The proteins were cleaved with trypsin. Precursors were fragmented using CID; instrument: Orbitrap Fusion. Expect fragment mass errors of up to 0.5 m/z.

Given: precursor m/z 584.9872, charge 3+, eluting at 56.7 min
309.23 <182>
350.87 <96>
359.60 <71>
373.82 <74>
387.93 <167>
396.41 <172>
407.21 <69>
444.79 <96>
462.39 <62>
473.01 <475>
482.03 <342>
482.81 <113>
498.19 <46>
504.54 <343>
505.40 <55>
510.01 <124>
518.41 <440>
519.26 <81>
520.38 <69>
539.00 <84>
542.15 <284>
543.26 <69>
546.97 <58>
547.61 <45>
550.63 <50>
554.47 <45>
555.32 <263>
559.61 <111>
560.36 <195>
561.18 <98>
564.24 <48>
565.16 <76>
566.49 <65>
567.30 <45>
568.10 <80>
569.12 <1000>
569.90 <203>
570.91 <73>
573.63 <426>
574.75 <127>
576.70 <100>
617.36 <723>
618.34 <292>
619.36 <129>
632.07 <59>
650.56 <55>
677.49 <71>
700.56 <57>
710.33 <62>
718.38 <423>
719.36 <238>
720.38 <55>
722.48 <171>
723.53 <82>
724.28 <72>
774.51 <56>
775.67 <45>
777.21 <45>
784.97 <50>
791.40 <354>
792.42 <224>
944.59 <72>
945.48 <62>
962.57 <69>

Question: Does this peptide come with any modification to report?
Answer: None.

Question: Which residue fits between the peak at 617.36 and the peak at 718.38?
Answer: The residue mass of threonine (T) is 101.05, which matches the gap of 101.02.

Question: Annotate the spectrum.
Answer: [(407.21, "y(3)"), (617.36, "y(5)"), (309.23, "y(5)^2"), (718.38, "y(6)"), (962.57, "y(8)"), (482.03, "y(8)^2"), (539.00, "y(9)^2"), (784.97, "y(13)^2"), (564.24, "b(5)"), (677.49, "b(6)"), (791.40, "b(7)"), (396.41, "b(7)^2"), (444.79, "b(8)^2"), (518.41, "b(9)^2"), (569.12, "b(10)^2"), (618.34, "y(5) 13C"), (719.36, "y(6) 13C"), (792.42, "b(7) 13C")]

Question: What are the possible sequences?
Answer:
- LANHQLNPFTPLMTR - near certain, 99%

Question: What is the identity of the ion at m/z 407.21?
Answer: m/z 407.21 is assigned as y(3), that is, the last 3 residues (MTR), charge 1+.

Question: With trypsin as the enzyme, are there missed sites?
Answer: No.

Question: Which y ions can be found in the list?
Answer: y3, y5, y6, y8, y9 and y13.

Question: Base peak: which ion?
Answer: m/z 569.12 corresponds to b(10)^2, i.e. the first 10 residues (LANHQLNPFT), charge 2+.